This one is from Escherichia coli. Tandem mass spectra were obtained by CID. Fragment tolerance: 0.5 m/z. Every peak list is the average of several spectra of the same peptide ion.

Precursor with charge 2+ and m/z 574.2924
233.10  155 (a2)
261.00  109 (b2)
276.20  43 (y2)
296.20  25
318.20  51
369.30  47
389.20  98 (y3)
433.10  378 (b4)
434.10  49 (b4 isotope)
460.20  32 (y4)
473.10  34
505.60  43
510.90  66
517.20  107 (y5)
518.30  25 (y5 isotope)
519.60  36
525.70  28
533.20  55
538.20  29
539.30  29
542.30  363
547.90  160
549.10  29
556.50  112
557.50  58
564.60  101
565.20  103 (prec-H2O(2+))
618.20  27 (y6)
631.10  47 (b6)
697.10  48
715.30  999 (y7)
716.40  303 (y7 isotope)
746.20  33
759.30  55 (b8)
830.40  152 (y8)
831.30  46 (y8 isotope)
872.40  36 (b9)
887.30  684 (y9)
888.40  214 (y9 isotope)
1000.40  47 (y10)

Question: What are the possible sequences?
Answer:
1. M[+15.9949]IGDPTGALTR, almost certain